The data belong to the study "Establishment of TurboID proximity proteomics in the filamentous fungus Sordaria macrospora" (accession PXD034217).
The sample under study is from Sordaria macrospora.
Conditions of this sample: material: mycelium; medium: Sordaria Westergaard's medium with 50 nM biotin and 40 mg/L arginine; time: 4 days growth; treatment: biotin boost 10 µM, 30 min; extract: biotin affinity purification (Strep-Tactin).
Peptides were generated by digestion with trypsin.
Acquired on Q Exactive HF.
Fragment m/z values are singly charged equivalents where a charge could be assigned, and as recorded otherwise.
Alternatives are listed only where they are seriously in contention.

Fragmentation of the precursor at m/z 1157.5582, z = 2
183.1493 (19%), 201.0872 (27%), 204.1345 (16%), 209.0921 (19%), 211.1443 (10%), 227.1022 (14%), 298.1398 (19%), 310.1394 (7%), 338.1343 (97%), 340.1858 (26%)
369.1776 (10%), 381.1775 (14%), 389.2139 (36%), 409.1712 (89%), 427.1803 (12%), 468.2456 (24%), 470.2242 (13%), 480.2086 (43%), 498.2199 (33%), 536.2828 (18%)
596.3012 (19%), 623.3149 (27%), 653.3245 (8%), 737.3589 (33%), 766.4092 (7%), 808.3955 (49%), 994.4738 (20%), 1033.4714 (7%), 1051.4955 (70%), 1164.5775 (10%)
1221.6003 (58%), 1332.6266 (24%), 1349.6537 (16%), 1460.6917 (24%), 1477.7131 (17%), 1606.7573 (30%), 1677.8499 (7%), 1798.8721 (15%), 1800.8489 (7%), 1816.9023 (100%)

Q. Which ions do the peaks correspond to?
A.
- 204.1345: y2 +GK
- 389.2139: y4 +GQ
- 536.2828: y5 +F
- 623.3149: y6 +S
- 737.3589: y7 +N
- 808.3955: y8 +A
- 994.4738: y9 +W
- 1051.4955: y10 +G
- 1164.5775: y11 +L
- 1221.6003: y12 +G
- 1349.6537: y13 +Q
- 1477.7131: y14 +Q
- 1606.7573: y15 +E
- 1816.9023: y17 +PI
- 227.1022: b2 +EP
- 427.1803: b4 +EA
- 498.2199: b5 +A
- 1332.6266: y13-NH3
- 1460.6917: y14-NH3
- 1798.8721: y17-H2O
- 209.0921: b2-H2O
- 338.1343: b3-H2O
- 409.1712: b4-H2O
- 480.2086: b5-H2O
- 470.2242: a5
- 183.1493: internal PI-CO
- 201.0872: internal EA
- 211.1443: internal PI
- 298.1398: internal PEA
- 340.1858: internal PIE
- 369.1776: internal PEAA
- 468.2456: internal PIEQ
- 596.3012: internal PIEQQ
- 653.3245: internal PIEQQG

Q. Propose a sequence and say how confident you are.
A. EPEAAPIEQQGLGWANSFGQGK
Estimated probability: 99%
Next best: nothing close

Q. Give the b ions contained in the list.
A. b2, b4 and b5.